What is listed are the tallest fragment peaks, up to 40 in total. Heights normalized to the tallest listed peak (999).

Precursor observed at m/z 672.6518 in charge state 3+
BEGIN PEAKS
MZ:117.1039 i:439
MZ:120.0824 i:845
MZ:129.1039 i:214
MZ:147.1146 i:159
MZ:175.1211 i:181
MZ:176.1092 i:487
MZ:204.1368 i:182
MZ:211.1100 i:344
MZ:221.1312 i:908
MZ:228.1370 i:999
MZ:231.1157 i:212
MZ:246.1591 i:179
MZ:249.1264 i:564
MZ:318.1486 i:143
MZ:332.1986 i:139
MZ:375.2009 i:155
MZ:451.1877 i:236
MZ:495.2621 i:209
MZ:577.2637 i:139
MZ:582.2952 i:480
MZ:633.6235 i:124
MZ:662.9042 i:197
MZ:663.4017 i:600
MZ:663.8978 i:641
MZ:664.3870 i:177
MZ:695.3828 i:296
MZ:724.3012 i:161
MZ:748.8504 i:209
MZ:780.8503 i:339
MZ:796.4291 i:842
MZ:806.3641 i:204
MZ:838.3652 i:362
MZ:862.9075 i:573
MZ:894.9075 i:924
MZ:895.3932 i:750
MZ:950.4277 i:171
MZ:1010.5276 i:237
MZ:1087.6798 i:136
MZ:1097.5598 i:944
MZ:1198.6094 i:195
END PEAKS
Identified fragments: 120.0824: immonium F; 175.1211: y1; 211.1100: b2-NH3; 228.1370: b2; 246.1591: y2; 375.2009: y3; 495.2621: b5-H2O; 577.2637: y5; 724.3012: y6; 748.8504: y13-CH4SO^2+; 780.8503: y13^2+; 806.3641: y14-CH4SO^2+; 838.3652: y14^2+; 862.9075: y15-CH4SO^2+; 894.9075: y15^2+; 950.4277: y16-NH3^2+
Hits:
1) VQIDGDRFDFVM(+15.99)SDEAR (99%)
Modified residues: oxidation on M12
Chemical formula: C85H130N24O31S
Monoisotopic mass: 2014.9055 Da
Matched intensity: 39%
Bonds covered: 8 of 16
Protein match: Deoxynucleoside kinase (KII88_08805, A0AB35G183)
Protein positions: 181-197
Measured neutral mass: 2014.934 Da
Order not shown by the fragments: V1-Q2, G5-V11, S13-D14
Likely also present: FTSDVTLSYQGK (2+), giving 147.1146: y1; 204.1368: y2; 249.1264: b2; 332.1986: y3; 451.1877: b4; 582.2952: y5; 695.3828: y6; 796.4291: y7; 1010.5276: y9; 1097.5598: y10; 1198.6094: y11

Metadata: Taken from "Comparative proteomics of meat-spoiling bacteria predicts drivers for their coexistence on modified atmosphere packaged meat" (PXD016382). Recorded for this sample: material: bacterial cells; medium: meat simulation medium; time: exponential growth phase. The proteins underwent trypsin digestion. Instrument: Q Exactive HF-X (fragmentation by HCD).